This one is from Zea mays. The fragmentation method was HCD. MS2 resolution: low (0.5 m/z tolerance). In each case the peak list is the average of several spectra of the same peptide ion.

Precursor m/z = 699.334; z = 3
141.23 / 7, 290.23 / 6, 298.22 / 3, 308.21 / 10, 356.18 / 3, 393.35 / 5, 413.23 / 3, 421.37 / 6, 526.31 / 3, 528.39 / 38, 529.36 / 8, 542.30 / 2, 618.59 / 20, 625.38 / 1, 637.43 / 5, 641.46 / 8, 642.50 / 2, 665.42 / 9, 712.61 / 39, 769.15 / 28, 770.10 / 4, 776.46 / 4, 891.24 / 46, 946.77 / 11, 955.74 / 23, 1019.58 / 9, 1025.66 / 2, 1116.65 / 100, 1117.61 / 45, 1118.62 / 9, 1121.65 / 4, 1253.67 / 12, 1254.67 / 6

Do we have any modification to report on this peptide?
Yes, record carbamidomethylation on C11.

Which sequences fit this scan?
* DAEDELGLHPC[Carbamidomethyl]FALPQGAR, 0.99

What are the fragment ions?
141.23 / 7 none, 290.23 / 6 none, 298.22 / 3 b(3)-18, 308.21 / 10 none, 356.18 / 3 none, 393.35 / 5 none, 413.23 / 3 none, 421.37 / 6 none, 526.31 / 3 none, 528.39 / 38 y(5), 529.36 / 8 y(5) iso1, 542.30 / 2 b(5)-18, 618.59 / 20 none, 625.38 / 1 none, 637.43 / 5 y(17)^3, 641.46 / 8 y(6), 642.50 / 2 y(6) iso1, 665.42 / 9 none, 712.61 / 39 y(13)^2 or y(7), 769.15 / 28 y(14)^2, 770.10 / 4 none, 776.46 / 4 none, 891.24 / 46 y(16)^2, 946.77 / 11 y(17)-18^2, 955.74 / 23 y(17)^2, 1019.58 / 9 y(9), 1025.66 / 2 none, 1116.65 / 100 y(10), 1117.61 / 45 y(10) iso1, 1118.62 / 9 none, 1121.65 / 4 none, 1253.67 / 12 y(11), 1254.67 / 6 y(11) iso1

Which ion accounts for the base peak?
Identity of m/z 1116.65: y(10) - the last 10 residues (PCFALPQGAR), charge 1+.

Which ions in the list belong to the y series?
y5, y6, y9, y10, y11, y14, y16 and y17.